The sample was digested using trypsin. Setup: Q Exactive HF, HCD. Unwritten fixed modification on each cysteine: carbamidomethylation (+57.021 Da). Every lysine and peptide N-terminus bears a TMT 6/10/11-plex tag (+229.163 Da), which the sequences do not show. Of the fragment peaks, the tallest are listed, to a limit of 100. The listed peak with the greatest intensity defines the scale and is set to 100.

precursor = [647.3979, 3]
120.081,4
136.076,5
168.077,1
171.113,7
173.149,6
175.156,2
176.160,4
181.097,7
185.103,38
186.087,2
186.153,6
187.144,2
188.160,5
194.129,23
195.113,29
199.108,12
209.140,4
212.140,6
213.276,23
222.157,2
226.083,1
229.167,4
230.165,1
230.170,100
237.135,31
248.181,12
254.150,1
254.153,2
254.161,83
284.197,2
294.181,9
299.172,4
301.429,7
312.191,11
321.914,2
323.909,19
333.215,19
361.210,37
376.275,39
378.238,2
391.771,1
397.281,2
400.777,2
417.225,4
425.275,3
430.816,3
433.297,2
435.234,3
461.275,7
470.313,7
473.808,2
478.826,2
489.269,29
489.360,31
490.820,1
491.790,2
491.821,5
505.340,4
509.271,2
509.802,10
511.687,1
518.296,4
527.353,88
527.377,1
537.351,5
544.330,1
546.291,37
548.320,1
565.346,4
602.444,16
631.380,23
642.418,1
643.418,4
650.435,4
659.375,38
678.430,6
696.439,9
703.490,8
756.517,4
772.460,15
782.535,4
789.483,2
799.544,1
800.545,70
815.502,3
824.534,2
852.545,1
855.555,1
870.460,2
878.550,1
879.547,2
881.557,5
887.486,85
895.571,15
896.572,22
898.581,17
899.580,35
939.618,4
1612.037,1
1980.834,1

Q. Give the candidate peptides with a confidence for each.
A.
  MQGILDPRPTIIK - very strong, 99%

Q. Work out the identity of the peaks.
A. 376.275 = y1 | 489.360 = y2 | 602.444 = y3 | 703.490 = y4 | 800.545 = y5 | 400.777 = y5²⁺ | 478.826 = y6²⁺ | 527.353 = y7²⁺ | 361.210 = b1 | 489.269 = b2 | 546.291 = b3 | 659.375 = b4 | 772.460 = b5 | 887.486 = b6 | 782.535 = y5-H2O | 391.771 = y5-H2O²⁺ | 939.618 = y6-NH3 | 470.313 = y6-NH3²⁺ | 870.460 = b6-NH3 | 333.215 = a1 | 461.275 = a2 | 518.296 = a3 | 631.380 = a4 | 171.113 = int. GI | 181.097 = int. PT-H2O | 186.087 = int. QG | 199.108 = int. PT | 254.161 = int. PR | 284.197 = int. GIL | 294.181 = int. PTI-H2O | 299.172 = int. QGI | 312.191 = int. PTI | 425.275 = int. PTII | 565.346 = int. PRPTI | 678.430 = int. PRPTII | 230.170 = tag ion

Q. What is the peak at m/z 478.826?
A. The identity of the m/z 478.826 peak is y6²⁺: the last 6 residues (RPTIIK), charge 2+.